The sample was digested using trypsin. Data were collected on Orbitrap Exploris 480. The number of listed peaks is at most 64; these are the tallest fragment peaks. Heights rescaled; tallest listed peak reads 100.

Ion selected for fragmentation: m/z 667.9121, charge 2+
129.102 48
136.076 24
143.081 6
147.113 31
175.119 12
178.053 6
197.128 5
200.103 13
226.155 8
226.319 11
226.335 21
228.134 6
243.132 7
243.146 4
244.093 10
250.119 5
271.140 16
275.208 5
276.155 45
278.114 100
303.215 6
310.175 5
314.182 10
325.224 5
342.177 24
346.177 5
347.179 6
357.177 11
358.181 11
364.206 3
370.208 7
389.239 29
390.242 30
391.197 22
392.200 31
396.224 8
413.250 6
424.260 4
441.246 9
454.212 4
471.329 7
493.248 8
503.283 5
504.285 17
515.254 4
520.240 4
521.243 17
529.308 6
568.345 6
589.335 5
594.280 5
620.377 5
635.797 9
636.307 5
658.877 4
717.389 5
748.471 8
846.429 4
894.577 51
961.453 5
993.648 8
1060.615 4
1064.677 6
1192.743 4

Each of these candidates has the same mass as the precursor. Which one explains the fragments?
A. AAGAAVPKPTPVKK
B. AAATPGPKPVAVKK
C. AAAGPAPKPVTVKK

Option A: AAGAAVPKPTPVKK.

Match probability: 0.99
Peak labels: 129.102 y1-H2O, 143.081 b2, 147.113 y1, 200.103 b3, 243.146 a4, 271.140 b4, 275.208 y2, 314.182 a5, 325.224 int VPK, 342.177 b5, 413.250 a6, 441.246 b6, 471.329 y4, 620.377 int PKPTPV, 894.577 y8, 993.648 y9, 1060.615 b12, 1064.677 y10, 1192.743 y12